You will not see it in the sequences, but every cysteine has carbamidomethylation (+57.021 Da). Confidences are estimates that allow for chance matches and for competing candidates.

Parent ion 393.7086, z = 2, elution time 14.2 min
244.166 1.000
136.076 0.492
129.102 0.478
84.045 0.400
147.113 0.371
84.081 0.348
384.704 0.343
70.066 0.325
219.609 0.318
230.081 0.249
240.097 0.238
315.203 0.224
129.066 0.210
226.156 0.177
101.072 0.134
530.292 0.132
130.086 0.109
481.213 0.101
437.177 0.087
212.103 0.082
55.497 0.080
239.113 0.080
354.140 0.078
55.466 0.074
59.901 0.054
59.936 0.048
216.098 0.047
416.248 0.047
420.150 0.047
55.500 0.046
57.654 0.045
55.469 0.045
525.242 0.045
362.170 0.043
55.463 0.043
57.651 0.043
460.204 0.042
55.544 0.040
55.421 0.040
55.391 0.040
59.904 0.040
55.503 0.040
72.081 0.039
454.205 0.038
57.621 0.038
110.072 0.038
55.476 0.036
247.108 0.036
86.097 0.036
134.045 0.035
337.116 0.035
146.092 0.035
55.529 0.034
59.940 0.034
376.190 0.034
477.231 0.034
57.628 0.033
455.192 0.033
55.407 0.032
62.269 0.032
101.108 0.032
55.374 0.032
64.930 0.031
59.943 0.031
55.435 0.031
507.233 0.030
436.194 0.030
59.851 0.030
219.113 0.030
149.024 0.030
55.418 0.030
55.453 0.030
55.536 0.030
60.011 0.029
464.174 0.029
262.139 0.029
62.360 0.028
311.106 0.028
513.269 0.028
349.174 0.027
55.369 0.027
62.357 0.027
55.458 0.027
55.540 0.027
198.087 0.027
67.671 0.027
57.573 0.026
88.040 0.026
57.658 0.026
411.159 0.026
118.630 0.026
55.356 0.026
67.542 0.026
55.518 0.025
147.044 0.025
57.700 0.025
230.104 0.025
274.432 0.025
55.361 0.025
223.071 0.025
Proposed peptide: QQNTAPK (near certain, 99%)
Formula: C32H55N11O12
Intensity explained: 54%
Cleavages seen: 5 of 6
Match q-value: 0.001
Protein: LD07162p (vig, Q9V426)
Protein's organism: Drosophila melanogaster
Assignments: 70.066 imm(P), 84.045 imm(Q-NH3), 84.081 imm(K-NH3), 101.072 a1, 101.108 imm(K), 129.102 y1-H2O, 130.086 y1-NH3, 147.113 y1, 226.156 y2-H2O, 239.113 b2-H2O, 240.097 b2-NH3, 244.166 y2, 315.203 y3, 354.140 b3-NH3, 384.704 prec-H2O²⁺, 416.248 y4, 454.205 b4-H2O, 455.192 b4-NH3, 513.269 y5-NH3, 525.242 b5-H2O, 530.292 y5

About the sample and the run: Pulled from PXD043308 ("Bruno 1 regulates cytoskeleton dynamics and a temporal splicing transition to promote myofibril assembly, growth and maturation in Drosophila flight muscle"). The sample was taken from Drosophila melanogaster. The sample: material: flight muscle. Peptides were generated by digestion with trypsin. Mass spectrometer: Q Exactive HF. Fragmentation method: HCD.